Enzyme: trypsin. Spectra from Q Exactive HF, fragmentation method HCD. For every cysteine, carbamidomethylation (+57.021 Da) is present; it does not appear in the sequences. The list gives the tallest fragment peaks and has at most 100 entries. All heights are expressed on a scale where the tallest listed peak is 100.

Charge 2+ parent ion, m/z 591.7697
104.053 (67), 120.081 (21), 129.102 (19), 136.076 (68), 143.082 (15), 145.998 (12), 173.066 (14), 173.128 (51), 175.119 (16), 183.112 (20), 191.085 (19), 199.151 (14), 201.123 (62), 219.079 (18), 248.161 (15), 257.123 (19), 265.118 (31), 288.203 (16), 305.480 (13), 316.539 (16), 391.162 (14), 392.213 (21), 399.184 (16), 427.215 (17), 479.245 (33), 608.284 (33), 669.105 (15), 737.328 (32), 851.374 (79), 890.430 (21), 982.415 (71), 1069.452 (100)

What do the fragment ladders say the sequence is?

Given a precursor m/z of 591.7697 and a charge of 2+, the neutral mass equals 1181.525 Da.

y series | from C-terminus | start H2O + H+ (19.018):
y2 248.161: +229.143 = possibly K + T (order not shown)
y4 392.213: +144.052 = possibly G + S (order not shown)
y5 479.245: +87.032 = S
y6 608.284: +129.039 = E
y7 737.328: +129.044 = E
y8 851.374: +114.046 = N
y9 982.415: +131.041 = M
y10 1069.452: +87.037 = S
Final y -> MH+: 113.08 = L/I

Reading, N- to C-terminus: LSMNEES(144.052 Da)(229.143 Da) (unresolved stretches are given as masses). Mass does not tell L from I, so L stands for either.

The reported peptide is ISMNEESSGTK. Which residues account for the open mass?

144.052 = SG (calculated 144.053)
229.143 = TK (calculated 229.143)
Its calculated mass is 1181.523 Da, and the precursor gives 1181.525.

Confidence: 99%
Matched peaks:
104.05 → Imm-M
129.10 → y1-H2O
173.13 → a2
183.11 → b2-H2O
191.09 → internal SM-CO
201.12 → b2
219.08 → internal SM
248.16 → y2
392.21 → y4
479.25 → y5
608.28 → y6
737.33 → y7
851.37 → y8
982.42 → y9
1069.45 → y10